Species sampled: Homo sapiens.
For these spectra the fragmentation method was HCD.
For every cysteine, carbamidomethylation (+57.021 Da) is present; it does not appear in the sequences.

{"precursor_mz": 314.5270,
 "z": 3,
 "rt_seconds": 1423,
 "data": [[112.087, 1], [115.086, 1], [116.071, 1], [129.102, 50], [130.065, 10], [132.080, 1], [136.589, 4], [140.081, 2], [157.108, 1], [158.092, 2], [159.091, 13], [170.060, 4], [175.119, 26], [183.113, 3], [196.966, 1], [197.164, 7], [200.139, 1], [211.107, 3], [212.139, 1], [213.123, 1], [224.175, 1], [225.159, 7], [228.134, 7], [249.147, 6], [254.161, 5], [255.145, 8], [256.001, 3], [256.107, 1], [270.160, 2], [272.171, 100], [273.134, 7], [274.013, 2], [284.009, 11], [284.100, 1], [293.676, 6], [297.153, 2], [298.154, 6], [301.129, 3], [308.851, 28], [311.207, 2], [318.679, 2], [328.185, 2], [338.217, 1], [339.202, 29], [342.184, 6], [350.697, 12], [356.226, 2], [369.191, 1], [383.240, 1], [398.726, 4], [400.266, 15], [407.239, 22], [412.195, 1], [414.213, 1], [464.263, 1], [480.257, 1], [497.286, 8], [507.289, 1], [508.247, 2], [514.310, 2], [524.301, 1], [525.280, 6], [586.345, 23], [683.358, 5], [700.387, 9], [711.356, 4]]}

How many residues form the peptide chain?
Residue count: 7.

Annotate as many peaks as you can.
175.119 y1 +R, 272.171 y2 +P, 136.589 y2++, 400.266 y3 +K, 586.345 y4 +W, 293.676 y4++, 700.387 y5 +N, 350.697 y5++, 407.239 y6++ +L, 356.226 b3 +KLN, 157.108 y1-H2O, 158.092 y1-NH3, 254.161 y2-H2O, 255.145 y2-NH3, 383.240 y3-NH3, 683.358 y5-NH3, 342.184 y5-NH3++, 398.726 y6-NH3++, 224.175 b2-H2O, 225.159 b2-NH3, 338.217 b3-H2O, 339.202 b3-NH3, 524.301 b4-H2O, 525.280 b4-NH3, 308.851 p-NH3+++, 200.139 int. LN-CO, 228.134 int. LN, 273.134 int. NW-CO, 301.129 int. NW, 414.213 int. LNW, 112.087 R-NH3 immonium, 159.091 W immonium

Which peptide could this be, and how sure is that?
KLNWKPR
How sure: 99%
Alternatives: -

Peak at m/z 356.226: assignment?
At m/z 356.226 the ion is b3, which denotes the first 3 residues (KLN), charge 1+.

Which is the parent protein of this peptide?
GDP-mannose 4,6 dehydratase (GMDS, O60547), residues 342 to 348.